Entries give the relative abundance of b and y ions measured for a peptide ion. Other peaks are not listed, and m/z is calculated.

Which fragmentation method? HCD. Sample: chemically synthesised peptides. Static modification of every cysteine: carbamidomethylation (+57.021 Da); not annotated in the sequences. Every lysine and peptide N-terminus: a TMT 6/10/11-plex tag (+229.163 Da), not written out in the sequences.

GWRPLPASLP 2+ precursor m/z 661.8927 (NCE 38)
* 116.071 -> 695 y1
* 229.155 -> 116 y2
* 287.192 -> 29 b1
* 420.258 -> 101 b5++
* 468.784 -> 87 b6++
* 473.271 -> 29 b2
* 484.277 -> 29 y5
* 504.303 -> 188 b7++
* 547.819 -> 999 b8++
* 604.361 -> 449 b9++
* 629.372 -> 72 b3
* 839.509 -> 29 b5
* 1007.599 -> 43 b7
* 1036.594 -> 14 y9
* 1094.631 -> 232 b8
* 1207.715 -> 72 b9

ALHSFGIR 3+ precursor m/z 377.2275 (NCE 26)
* 175.119 -> 130 y1
* 246.650 -> 10 y4++
* 276.179 -> 440 b3++
* 288.203 -> 30 y2
* 301.207 -> 240 b1
* 319.695 -> 230 b4++
* 345.224 -> 320 y3
* 358.696 -> 50 y6++
* 393.229 -> 20 b5++
* 414.291 -> 999 b2
* 421.740 -> 80 b6++
* 478.282 -> 20 b7++
* 492.293 -> 390 y4
* 551.350 -> 80 b3
* 579.325 -> 809 y5
* 638.382 -> 20 b4
* 716.384 -> 20 y6

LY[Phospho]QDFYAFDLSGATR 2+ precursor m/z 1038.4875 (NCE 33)
* 175.119 -> 250 y1
* 276.167 -> 60 y2
* 343.254 -> 340 b1
* 347.204 -> 50 y3
* 404.225 -> 130 y4
* 491.257 -> 150 y5
* 586.284 -> 160 b2
* 604.341 -> 999 y6
* 714.343 -> 110 b3
* 719.368 -> 130 y7
* 829.369 -> 629 b4
* 866.437 -> 130 y8
* 937.474 -> 210 y9
* 976.438 -> 230 b5
* 1100.537 -> 140 y10
* 1139.501 -> 200 b6
* 1210.538 -> 170 b7
* 1247.605 -> 450 y11
* 1357.607 -> 80 b8
* 1362.632 -> 100 y12
* 1472.634 -> 320 b9
* 1490.691 -> 60 y13
* 1585.718 -> 50 b10
* 1733.721 -> 70 y14
* 1901.856 -> 20 b14

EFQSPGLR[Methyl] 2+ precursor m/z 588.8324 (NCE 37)
* 189.135 -> 999 y1
* 302.219 -> 30 y2
* 359.213 -> 539 b1
* 456.293 -> 250 y4
* 506.281 -> 260 b2
* 543.325 -> 150 y5
* 634.340 -> 480 b3
* 671.383 -> 130 y6
* 721.372 -> 579 b4
* 818.452 -> 370 y7
* 875.446 -> 460 b6
* 988.530 -> 180 b7

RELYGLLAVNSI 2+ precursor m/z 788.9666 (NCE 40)
* 132.102 -> 80 y1
* 219.134 -> 190 y2
* 333.177 -> 20 y3
* 386.271 -> 80 b1
* 481.287 -> 719 b6++
* 515.314 -> 50 b2
* 537.829 -> 999 b7++
* 573.348 -> 909 b8++
* 622.882 -> 100 b9++
* 628.398 -> 30 b3
* 679.903 -> 120 b10++
* 791.461 -> 30 b4
* 848.483 -> 170 b5
* 961.567 -> 340 b6
* 1074.651 -> 190 b7
* 1145.688 -> 240 b8
* 1244.756 -> 30 b9

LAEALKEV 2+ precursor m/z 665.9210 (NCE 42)
* 118.086 -> 40 y1
* 343.254 -> 899 b1
* 414.291 -> 619 b2
* 542.860 -> 170 b6++
* 543.334 -> 999 b3
* 604.387 -> 529 y3
* 607.381 -> 220 b7++
* 614.371 -> 959 b4
* 717.471 -> 240 y4
* 727.455 -> 410 b5
* 788.508 -> 310 y5
* 917.551 -> 150 y6
* 988.588 -> 330 y7

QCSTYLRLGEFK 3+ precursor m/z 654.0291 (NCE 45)
* 120.081 -> 500 immonium F
* 358.229 -> 589 b1
* 376.276 -> 999 y1
* 518.259 -> 270 b2
* 523.344 -> 470 y2
* 546.342 -> 90 y7++
* 605.291 -> 370 b3
* 627.874 -> 70 y8++
* 652.387 -> 120 y3
* 706.339 -> 849 b4
* 709.408 -> 609 y4
* 719.372 -> 90 b10++
* 801.929 -> 130 y11++
* 822.492 -> 290 y5
* 869.402 -> 539 b5
* 982.487 -> 180 b6

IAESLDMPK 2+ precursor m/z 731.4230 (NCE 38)
* 343.254 -> 480 b1
* 376.276 -> 539 y1
* 414.291 -> 250 b2
* 460.260 -> 70 y6++
* 473.328 -> 999 y2
* 543.334 -> 310 b3
* 604.369 -> 589 y3
* 630.366 -> 240 b4
* 719.396 -> 100 y4
* 743.450 -> 70 b5
* 832.480 -> 50 y5
* 858.477 -> 689 b6
* 919.512 -> 290 y6
* 989.518 -> 150 b7
* 1048.555 -> 60 y7
* 1119.592 -> 110 y8

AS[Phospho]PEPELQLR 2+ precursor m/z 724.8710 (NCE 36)
* 175.119 -> 969 y1
* 288.203 -> 190 y2
* 301.207 -> 829 b1
* 378.224 -> 30 y6++
* 416.262 -> 120 y3
* 529.346 -> 619 y4
* 658.388 -> 30 y5
* 694.301 -> 190 b4
* 755.441 -> 999 y6
* 884.484 -> 40 y7
* 920.396 -> 80 b6
* 981.536 -> 699 y8
* 1033.480 -> 20 b7

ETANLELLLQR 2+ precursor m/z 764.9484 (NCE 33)
* 175.119 -> 789 y1
* 303.178 -> 130 y2
* 359.213 -> 769 b1
* 416.262 -> 110 y3
* 460.260 -> 300 b2
* 529.346 -> 90 y4
* 531.298 -> 180 b3
* 642.430 -> 450 y5
* 645.341 -> 450 b4
* 758.425 -> 310 b5
* 771.472 -> 110 y6
* 884.556 -> 110 y7
* 887.467 -> 999 b6
* 998.599 -> 140 y8
* 1000.551 -> 629 b7
* 1069.636 -> 190 y9
* 1113.635 -> 360 b8
* 1170.684 -> 450 y10
* 1226.719 -> 180 b9
* 1354.778 -> 150 b10

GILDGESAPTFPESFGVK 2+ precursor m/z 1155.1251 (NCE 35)
* 287.192 -> 170 b1
* 376.276 -> 509 y1
* 400.276 -> 320 b2
* 475.344 -> 120 y2
* 513.360 -> 220 b3
* 532.366 -> 360 y3
* 628.387 -> 999 b4
* 679.434 -> 190 y4
* 685.408 -> 110 b5
* 766.466 -> 330 y5
* 814.451 -> 430 b6
* 895.509 -> 50 y6
* 901.483 -> 529 b7
* 972.520 -> 749 b8
* 992.561 -> 939 y7
* 1069.573 -> 50 b9
* 1139.630 -> 180 y8
* 1170.620 -> 180 b10
* 1240.677 -> 70 y9
* 1317.689 -> 260 b11
* 1337.730 -> 749 y10
* 1408.767 -> 130 y11
* 1495.799 -> 140 y12
* 1543.784 -> 60 b13
* 1624.842 -> 30 y13
* 1630.816 -> 30 b14
* 1681.864 -> 250 y14
* 1777.885 -> 30 b15
* 1796.890 -> 50 y15
* 1834.906 -> 30 b16
* 1909.974 -> 40 y16
* 1933.974 -> 40 b17

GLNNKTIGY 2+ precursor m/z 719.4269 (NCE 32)
* 239.103 -> 30 y2
* 287.192 -> 130 b1
* 400.276 -> 130 b2
* 493.313 -> 300 b5++
* 514.319 -> 140 b3
* 543.837 -> 999 b6++
* 600.379 -> 969 b7++
* 628.362 -> 150 b4
* 628.890 -> 539 b8++
* 810.492 -> 140 y5
* 924.535 -> 120 y6
* 985.620 -> 40 b5
* 1038.578 -> 190 y7
* 1086.667 -> 30 b6
* 1151.662 -> 90 y8

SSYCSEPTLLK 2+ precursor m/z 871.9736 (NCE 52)
* 317.202 -> 959 b1
* 376.276 -> 330 y1
* 404.234 -> 999 b2
* 489.360 -> 170 y2
* 567.298 -> 380 b3
* 602.444 -> 40 y3
* 703.492 -> 30 y4
* 727.328 -> 280 b4
* 814.360 -> 100 b5
* 943.403 -> 70 b6